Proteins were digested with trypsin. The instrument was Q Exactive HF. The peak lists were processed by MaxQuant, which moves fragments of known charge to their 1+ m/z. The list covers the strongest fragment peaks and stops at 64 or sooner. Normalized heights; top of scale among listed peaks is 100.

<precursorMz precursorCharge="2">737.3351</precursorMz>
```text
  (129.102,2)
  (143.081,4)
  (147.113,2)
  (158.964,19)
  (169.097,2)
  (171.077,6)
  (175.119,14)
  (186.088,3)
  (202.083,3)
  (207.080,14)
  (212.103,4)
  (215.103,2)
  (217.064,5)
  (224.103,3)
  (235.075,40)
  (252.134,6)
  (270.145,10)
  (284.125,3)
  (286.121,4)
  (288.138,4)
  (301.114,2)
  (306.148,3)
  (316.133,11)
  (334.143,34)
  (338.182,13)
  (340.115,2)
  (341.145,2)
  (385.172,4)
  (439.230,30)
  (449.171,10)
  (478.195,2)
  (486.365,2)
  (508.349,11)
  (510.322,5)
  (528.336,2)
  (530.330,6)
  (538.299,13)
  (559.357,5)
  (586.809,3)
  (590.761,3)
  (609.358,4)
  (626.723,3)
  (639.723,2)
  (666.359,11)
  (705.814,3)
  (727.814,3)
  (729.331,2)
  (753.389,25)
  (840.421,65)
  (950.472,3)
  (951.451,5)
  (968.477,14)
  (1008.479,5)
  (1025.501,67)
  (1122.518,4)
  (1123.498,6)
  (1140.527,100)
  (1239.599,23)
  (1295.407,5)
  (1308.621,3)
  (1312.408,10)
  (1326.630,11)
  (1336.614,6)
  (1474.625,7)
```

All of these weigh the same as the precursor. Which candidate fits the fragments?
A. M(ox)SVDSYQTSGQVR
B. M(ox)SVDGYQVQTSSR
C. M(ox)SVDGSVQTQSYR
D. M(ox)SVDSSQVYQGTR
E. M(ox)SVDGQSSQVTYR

M(ox)SVDGQSSQVTYR, option E. Looking at matched b and y ions, we get 8 for A, 9 for B, 10 for C, 8 for D and 15 for E.

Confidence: 0.99
Fragment annotation: 171.077 -> b2-CH4SO, 175.119 -> y1, 186.088 -> int(GQ), 207.080 -> a2, 215.103 -> int(VD), 217.064 -> b2-H2O, 235.075 -> b2, 270.145 -> b3-CH4SO, 301.114 -> int(DGQ), 306.148 -> a3, 316.133 -> b3-H2O, 334.143 -> b3, 338.182 -> y2, 385.172 -> b4-CH4SO, 439.230 -> y3, 449.171 -> b4, 538.299 -> y4, 666.359 -> y5, 753.389 -> y6, 840.421 -> y7, 950.472 -> y8-H2O, 951.451 -> y8-NH3, 968.477 -> y8, 1008.479 -> y9-NH3, 1025.501 -> y9, 1122.518 -> y10-H2O, 1123.498 -> y10-NH3, 1140.527 -> y10, 1239.599 -> y11, 1308.621 -> y12-H2O, 1326.630 -> y12